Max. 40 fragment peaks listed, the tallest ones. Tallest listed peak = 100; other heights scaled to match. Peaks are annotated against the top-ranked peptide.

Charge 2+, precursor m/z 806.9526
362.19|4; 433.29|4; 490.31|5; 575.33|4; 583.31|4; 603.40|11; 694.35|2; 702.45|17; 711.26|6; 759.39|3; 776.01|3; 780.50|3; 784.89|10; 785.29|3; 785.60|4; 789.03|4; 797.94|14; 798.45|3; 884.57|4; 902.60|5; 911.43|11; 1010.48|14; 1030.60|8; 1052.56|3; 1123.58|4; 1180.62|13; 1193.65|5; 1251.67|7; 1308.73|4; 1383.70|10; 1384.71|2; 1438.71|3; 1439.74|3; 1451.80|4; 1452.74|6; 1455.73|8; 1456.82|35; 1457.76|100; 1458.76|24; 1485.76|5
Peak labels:
583.31: y5
711.26: y6
911.43: y8
1010.48: y9
1123.58: y10
1180.62: y11
1251.67: y12
362.19: b1
433.29: b2
490.31: b3
603.40: b4
702.45: b5
902.60: b7
1030.60: b8
1193.65: b9
1438.71: b12
694.35: y6-NH3
785.60: b6-H2O
884.57: b7-H2O
575.33: a4
797.94: prec-H2O 2+
Interpretation: [+304.2071]-GAGLVTVQYGSTR
Confidence: 99%
Lower-ranked matches: none
Modified residues: a TMTpro tag on the N-terminus; Error: +0.1 ppm; Intensity explained: 39%; Bonds covered: 9 of 12; From protein: Integrin-like protein (KY5_0758c, A0A291Q2R0); Protein positions: 67-79; Observed mass: 1611.891 Da; Order not fixed by the main ion series: T6-V7, G10-T12

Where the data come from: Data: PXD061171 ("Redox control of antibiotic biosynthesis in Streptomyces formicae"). The origin of the sample is Streptomyces formicae. Experimental condition: material: whole-cell biomass; medium: SFM agar; time: 5 days growth. The protease used was trypsin. Spectra from Orbitrap Eclipse, fragmentation method CID. Fragment tolerance: 0.5 m/z.